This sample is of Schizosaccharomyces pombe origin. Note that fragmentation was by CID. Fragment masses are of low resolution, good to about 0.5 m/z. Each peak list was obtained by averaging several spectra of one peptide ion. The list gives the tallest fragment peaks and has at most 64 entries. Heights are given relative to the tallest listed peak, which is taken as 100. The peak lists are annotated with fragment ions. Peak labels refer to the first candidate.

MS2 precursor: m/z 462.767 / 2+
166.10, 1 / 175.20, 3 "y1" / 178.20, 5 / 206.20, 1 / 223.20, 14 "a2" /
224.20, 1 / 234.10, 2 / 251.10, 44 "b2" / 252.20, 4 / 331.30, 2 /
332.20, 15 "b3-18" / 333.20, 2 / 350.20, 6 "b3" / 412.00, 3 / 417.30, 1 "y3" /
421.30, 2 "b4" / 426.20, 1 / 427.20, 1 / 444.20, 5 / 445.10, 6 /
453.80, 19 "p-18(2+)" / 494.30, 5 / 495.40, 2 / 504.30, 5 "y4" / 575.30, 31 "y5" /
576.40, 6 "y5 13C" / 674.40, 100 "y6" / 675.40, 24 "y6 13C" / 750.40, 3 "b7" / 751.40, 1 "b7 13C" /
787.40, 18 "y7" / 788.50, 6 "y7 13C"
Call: HLVASLER [very high]
Modifications: none; Molecular formula: C40H69N13O12; Share of listed intensity explained: 88%; Protein: Reticulon-like protein 1 (rtn1, P53694); Position in protein: 282-289; Species: Schizosaccharomyces pombe; Residues the ladder does not order: L6-E7